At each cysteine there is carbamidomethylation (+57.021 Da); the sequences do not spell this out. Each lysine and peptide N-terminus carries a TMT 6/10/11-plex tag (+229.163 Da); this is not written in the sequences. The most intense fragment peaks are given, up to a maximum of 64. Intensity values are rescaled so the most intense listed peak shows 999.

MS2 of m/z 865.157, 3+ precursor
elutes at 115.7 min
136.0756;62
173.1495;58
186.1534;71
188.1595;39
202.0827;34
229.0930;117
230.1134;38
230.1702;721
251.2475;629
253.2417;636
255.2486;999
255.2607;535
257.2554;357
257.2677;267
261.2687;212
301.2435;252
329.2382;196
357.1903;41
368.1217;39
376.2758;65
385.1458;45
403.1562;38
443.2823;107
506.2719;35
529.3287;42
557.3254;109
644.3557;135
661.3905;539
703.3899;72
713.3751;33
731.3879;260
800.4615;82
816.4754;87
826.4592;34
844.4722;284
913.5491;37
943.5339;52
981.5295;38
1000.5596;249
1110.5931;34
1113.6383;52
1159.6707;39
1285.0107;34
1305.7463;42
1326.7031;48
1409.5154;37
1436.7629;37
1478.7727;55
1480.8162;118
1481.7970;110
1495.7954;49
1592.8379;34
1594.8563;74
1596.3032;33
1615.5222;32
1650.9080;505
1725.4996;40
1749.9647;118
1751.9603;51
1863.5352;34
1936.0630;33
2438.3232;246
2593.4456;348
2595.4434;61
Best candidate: VNNSSLVGIGYTQTLRPGMK
Estimated probability: 0.99
Chemical formula: C108[13C]8H195N29[15N]2O33S; Species: Cyprinodon variegatus; Order not fixed by the main ion series: G10-T12, Q13-R16, P17-M19
Marked peaks: [(376.2758, "y1+"), (661.3905, "y4+"), (1159.6707, "y8+"), (1480.8162, "y11+"), (1650.9080, "y13+"), (1749.9647, "y14+"), (329.2382, "b1+"), (443.2823, "b2+"), (557.3254, "b3+"), (644.3557, "b4+"), (731.3879, "b5+"), (844.4722, "b6+"), (943.5339, "b7+"), (1000.5596, "b8+"), (1113.6383, "b9+"), (800.4615, "y5-NH3+"), (913.5491, "y6-NH3+"), (703.3899, "y10-H2O++"), (713.3751, "b5-H2O+"), (826.4592, "b6-H2O+"), (301.2435, "a1+"), (529.3287, "a3+"), (816.4754, "a6+"), (2593.4456, "precursor+"), (403.1562, "int(NNSS)"), (136.0756, "immonium Y"), (230.1702, "tag ion")]

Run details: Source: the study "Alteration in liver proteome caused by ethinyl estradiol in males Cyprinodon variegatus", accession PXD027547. Biological source: Cyprinodon variegatus. Experimental condition: run type: fraction series; material: liver; sex: male; TMT mix: 5 ethinyl estradiol 100 ng/L pools and 5 solvent control (DMSO) pools; time: 7 days exposure. Digestion enzyme: trypsin. The mass spectrometer used for acquisition was LTQ Orbitrap Elite.